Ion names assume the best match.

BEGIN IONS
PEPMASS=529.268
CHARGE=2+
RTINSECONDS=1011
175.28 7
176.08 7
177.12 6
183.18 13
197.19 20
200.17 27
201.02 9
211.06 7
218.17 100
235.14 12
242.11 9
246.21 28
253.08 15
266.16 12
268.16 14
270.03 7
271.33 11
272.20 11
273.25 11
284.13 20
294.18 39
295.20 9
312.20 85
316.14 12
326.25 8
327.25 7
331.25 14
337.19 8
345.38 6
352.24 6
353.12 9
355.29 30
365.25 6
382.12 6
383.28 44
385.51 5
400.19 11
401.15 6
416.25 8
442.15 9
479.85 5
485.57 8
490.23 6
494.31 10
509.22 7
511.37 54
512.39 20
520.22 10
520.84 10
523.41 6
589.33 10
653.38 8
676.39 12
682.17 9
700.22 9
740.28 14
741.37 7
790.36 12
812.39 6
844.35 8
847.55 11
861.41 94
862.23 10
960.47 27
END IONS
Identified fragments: [(175.28, "y1+ +R"), (246.21, "y2+ +A"), (490.23, "y4+ +ED"), (589.33, "y5+ +V"), (676.39, "y6+ +S"), (790.36, "y7+ +N"), (861.41, "y8+ +A"), (960.47, "y9+ +V"), (197.19, "b2+ +PV"), (268.16, "b3+ +A"), (382.12, "b4+ +N"), (812.39, "b8+"), (844.35, "y8-NH3+"), (365.25, "b4-NH3+"), (520.22, "prec-H2O++"), (862.23, "y8+ isotope")]
Best match: PVANSVEDAR
Match confidence: confident, 99%
Mods: none | Matched intensity: 26% | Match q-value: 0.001 | From protein: Raftlin (Rftn1, Q6A0D4) | Residues: 179-188 | Protein's organism: Mus musculus

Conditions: The sample under study is from Mus musculus. Recorded for this sample: material: oncogene-expressing (E1A, HRas G12V) mouse embryonic fibroblasts; genotype: control shRNA (Renilla); medium: DMEM with 10% FBS. The digest was prepared with trypsin. The instrument was Orbitrap Eclipse, and the fragmentation method was HCD. Fragment masses are of low resolution, good to about 0.5 m/z.